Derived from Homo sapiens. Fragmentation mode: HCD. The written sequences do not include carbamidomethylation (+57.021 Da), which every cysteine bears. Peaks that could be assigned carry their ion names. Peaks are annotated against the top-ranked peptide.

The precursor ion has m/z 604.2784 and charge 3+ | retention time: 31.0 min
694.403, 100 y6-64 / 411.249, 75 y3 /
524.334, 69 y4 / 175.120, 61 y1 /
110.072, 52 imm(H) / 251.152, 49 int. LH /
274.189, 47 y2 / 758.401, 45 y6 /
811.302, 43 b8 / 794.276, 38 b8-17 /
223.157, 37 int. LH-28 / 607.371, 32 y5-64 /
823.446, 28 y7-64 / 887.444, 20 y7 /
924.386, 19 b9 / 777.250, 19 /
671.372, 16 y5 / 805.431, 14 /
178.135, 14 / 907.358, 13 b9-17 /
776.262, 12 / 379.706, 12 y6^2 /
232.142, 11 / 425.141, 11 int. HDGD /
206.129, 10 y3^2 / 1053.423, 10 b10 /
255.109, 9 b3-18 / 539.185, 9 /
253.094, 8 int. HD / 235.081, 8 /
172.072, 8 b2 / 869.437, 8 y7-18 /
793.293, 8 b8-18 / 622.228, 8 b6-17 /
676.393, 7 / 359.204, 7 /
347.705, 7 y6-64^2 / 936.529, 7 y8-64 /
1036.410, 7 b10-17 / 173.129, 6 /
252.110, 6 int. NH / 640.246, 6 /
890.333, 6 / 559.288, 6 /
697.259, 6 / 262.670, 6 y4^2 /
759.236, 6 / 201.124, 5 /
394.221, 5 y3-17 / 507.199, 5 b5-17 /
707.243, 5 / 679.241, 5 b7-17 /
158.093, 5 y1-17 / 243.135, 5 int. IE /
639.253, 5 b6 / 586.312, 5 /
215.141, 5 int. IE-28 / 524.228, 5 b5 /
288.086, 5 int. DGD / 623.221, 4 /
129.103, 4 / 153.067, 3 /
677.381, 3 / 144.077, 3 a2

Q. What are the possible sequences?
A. NGTNHDGDIESM[Oxidation]LHVR
Probability correct: 99%

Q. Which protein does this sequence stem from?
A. Raftlin-2 (RFTN2, Q52LD8), residues 172 to 187.

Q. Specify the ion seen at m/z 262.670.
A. m/z 262.670 = y4^2; the last 4 residues (LHVR), charge 2+.

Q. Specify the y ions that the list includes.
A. y1, y2, y3, y4, y5, y6 and y7.

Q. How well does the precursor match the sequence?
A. The m/z should be 604.2761 in theory, so the error is +3.8 ppm.